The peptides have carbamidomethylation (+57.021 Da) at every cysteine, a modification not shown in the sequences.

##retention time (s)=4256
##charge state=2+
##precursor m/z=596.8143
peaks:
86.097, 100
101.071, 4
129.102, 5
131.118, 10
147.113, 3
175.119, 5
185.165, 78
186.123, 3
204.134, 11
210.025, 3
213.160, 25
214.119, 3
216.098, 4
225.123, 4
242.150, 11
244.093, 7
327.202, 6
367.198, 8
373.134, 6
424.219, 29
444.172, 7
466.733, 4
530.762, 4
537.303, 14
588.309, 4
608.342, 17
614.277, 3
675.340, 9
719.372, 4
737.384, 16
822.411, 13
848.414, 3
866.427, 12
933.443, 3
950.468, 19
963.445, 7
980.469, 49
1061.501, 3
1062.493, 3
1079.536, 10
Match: IVNEEALGYGK
Conf.: 99%
Modifications: none
Chemical formula: C53H85N13O18
Mass error: +0.4 ppm
Bonds covered: 10 of 10
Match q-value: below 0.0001
Observed mass: 1191.614 Da
Order not fixed by the main ion series: none
Peaks accounted for:
147.11  y1+
204.13  y2+
367.20  y3+
424.22  y4+
537.30  y5+
608.34  y6+
737.38  y7+
866.43  y8+
980.47  y9+
1079.54  y10+
213.16  b2+
327.20  b3+
129.10  y1-H2O+
186.12  y2-H2O+
719.37  y7-H2O+
848.41  y8-H2O+
963.45  y9-NH3+
185.17  a2+
214.12  internal-VN
216.10  internal-NE-CO
242.15  internal-ALG
244.09  internal-NE
373.13  internal-NEE
444.17  internal-NEEA
86.10  imm. L/I

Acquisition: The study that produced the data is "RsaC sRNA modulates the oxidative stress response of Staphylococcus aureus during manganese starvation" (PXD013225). The specimen is from Staphylococcus aureus. Recorded for this sample: material: cytoplasmic proteins; method: label-free nanoLC-MS/MS. Enzyme: trypsin.